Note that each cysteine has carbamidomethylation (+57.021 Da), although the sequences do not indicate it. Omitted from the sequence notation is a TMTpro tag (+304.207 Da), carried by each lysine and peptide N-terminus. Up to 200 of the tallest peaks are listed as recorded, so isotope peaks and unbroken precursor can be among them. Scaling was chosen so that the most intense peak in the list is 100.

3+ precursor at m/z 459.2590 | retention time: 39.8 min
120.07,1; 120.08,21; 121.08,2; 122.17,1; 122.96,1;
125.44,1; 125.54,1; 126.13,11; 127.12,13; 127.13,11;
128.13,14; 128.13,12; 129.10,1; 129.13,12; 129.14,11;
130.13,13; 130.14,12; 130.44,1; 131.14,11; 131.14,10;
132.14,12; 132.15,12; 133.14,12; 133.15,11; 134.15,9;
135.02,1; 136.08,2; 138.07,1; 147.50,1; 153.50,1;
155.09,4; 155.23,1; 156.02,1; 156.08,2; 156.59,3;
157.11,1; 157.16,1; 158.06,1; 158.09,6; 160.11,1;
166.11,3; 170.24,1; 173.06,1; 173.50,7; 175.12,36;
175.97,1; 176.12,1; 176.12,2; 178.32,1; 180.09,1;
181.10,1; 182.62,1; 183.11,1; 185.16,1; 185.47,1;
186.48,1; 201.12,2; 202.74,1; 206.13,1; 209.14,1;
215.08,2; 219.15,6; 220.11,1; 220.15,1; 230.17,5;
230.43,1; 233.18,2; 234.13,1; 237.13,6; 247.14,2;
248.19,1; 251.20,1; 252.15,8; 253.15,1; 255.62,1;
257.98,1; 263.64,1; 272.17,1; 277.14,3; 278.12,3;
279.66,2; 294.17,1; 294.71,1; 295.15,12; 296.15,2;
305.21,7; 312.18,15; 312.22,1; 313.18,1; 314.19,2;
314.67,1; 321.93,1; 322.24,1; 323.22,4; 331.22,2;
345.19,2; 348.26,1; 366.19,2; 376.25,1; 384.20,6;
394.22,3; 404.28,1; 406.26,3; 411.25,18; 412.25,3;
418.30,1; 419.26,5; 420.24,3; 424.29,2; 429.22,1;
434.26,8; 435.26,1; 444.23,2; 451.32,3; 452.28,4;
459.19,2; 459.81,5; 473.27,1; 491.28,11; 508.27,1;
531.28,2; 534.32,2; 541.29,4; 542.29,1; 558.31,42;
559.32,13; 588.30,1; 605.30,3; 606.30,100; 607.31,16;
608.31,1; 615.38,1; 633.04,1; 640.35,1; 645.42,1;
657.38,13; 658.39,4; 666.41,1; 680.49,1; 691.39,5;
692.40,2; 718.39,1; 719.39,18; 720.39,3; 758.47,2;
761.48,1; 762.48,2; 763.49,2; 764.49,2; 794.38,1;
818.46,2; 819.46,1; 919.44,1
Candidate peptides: {"EGDIVFVHR": "very high"}
Modifications: only the fixed ones | Calculated mass: 1374.7580 Da | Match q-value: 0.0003 | Organism: Rattus norvegicus | Order not fixed by the main ion series: none
Fragment assignments: 120.08: imm(F) | 121.08: imm(F) iso1 | 126.13: tag reporter | 127.12: tag reporter | 127.13: tag reporter | 128.13: tag reporter | 128.13: tag reporter | 129.13: tag reporter | 129.14: tag reporter | 130.13: tag reporter | 130.14: tag reporter | 131.14: tag reporter | 131.14: tag reporter | 132.14: tag reporter | 132.15: tag reporter | 133.14: tag reporter | 133.15: tag reporter | 134.15: tag reporter | 156.59: y2++ | 157.11: y1-H2O | 158.09: y1-NH3 | 173.06: int GD | 175.12: y1 | 176.12: y1 iso1 | 206.13: y3++ | 209.14: int VH-CO | 219.15: int VF-CO | 220.15: int VF-CO iso1 | 237.13: int VH | 247.14: int VF | 279.66: y4++ | 294.17: y2-H2O | 295.15: y2-NH3 | 296.15: y2-NH3 iso1 | 305.21: whole tag | 312.18: y2 | 313.18: y2 iso1 | 384.20: int FVH | 394.22: y3-NH3 | 406.26: a1 | 411.25: y3 | 412.25: y3 iso1 | 434.26: b1 | 435.26: b1 iso1 | 473.27: b2-H2O | 491.28: b2 | 541.29: y4-NH3 | 542.29: y4-NH3 iso1 | 558.31: y4 | 559.32: y4 iso1 | 588.30: b3-H2O | 606.30: b3 | 607.31: b3 iso1 | 608.31: b3 iso2 | 640.35: y5-NH3 | 657.38: y5 | 658.39: y5 iso1 | 691.39: a4 | 692.40: a4 iso1 | 719.39: b4 | 720.39: b4 iso1 | 818.46: b5 | 819.46: b5 iso1

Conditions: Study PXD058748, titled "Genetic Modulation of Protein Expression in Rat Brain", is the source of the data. Derived from Rattus norvegicus. Conditions of this sample: material: whole brain. Peptides were generated by digestion with trypsin. For these measurements the instrument was Orbitrap Fusion and fragmentation was done by HCD.